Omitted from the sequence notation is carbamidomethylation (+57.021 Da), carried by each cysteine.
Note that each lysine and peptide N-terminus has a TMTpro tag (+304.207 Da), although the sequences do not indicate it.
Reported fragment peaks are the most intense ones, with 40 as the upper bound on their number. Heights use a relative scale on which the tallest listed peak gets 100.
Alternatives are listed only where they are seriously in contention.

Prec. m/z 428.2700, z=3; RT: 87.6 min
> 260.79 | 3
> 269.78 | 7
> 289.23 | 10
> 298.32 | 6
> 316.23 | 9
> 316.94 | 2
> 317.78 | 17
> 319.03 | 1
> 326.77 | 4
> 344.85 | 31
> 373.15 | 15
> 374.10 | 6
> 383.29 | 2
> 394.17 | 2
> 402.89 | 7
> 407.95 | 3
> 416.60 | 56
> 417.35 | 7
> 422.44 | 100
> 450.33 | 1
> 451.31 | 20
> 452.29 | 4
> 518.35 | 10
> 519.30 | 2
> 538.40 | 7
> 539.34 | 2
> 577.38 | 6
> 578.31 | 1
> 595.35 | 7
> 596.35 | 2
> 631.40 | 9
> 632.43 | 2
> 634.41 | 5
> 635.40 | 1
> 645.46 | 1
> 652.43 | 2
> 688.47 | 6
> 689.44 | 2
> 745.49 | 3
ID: VNLGGSK, very high
Modifications: only the fixed ones | Chemical formula: C44[13C]14H101N11[15N]4O16 | Calculated monoisotopic mass: 1281.7902 Da | Error: -1.6 ppm | Bond coverage: 5 of 6 | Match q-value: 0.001 | Source protein: Keratin, type II cytoskeletal 1 (KRT1, P04264) | Location: 68-74 | Neutral mass: 1281.788 Da | Specificity: one end was not made by the enzyme
Explained peaks:
* 269.78 = y(2)++
* 298.32 = y(3)++
* 316.23 = b(3)++
* 317.78 = y(4)-H2O++
* 326.77 = y(4)++
* 344.85 = b(4)++
* 373.15 = b(5)++
* 407.95 = b(6)-H2O++
* 416.60 = b(6)++
* 422.44 = parent-H2O+++
* 451.31 = y(1)+
* 452.29 = y(1)+ 13C
* 518.35 = b(2)+
* 519.30 = b(2)+ 13C
* 538.40 = y(2)+
* 539.34 = y(2)+ 13C
* 577.38 = y(3)-H2O+
* 578.31 = y(3)-H2O+ 13C
* 595.35 = y(3)+
* 596.35 = y(3)+ 13C
* 631.40 = b(3)+
* 632.43 = b(3)+ 13C
* 634.41 = y(4)-H2O+
* 635.40 = y(4)-H2O+ 13C
* 652.43 = y(4)+
* 688.47 = b(4)+
* 689.44 = b(4)+ 13C
* 745.49 = b(5)+

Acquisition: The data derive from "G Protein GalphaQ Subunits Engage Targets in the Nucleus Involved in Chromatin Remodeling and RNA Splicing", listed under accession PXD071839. The specimen is from Homo sapiens. Proteolytic enzyme: trypsin. Precursors were fragmented using CID; instrument: Orbitrap Fusion. Fragment tolerance: 0.5 m/z.